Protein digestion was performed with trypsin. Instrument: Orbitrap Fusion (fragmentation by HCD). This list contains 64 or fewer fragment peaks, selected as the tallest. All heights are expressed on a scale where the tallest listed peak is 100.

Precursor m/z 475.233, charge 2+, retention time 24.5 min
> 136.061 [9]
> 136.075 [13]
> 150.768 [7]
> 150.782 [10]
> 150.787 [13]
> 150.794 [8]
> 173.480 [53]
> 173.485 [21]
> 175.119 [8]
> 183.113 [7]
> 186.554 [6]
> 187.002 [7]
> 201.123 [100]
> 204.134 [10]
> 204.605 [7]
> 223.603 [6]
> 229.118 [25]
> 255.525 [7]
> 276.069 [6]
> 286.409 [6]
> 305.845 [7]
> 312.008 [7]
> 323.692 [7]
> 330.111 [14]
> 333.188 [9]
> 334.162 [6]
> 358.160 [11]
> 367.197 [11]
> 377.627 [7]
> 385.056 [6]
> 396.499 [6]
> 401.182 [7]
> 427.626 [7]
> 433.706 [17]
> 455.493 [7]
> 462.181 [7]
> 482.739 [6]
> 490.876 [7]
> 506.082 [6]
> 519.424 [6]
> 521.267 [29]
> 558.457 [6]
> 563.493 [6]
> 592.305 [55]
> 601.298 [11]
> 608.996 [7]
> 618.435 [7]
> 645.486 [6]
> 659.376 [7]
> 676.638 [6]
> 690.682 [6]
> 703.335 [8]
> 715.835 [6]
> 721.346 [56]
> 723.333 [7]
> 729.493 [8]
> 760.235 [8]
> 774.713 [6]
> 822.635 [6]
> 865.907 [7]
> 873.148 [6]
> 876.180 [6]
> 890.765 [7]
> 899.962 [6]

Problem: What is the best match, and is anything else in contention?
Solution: DLEASTGTR 99%

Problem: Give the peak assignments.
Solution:
  201.12 a2
  721.35 y7
  592.31 y6
  521.27 y5
  229.12 b2
  358.16 b3
  333.19 y3
  175.12 y1
  703.34 y7-H2O

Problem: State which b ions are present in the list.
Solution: b2 and b3.

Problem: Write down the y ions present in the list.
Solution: y1, y3, y5, y6 and y7.

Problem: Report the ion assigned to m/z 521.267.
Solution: The peak at m/z 521.267 is assigned to y5, which represents the last 5 residues (STGTR), charge 1+.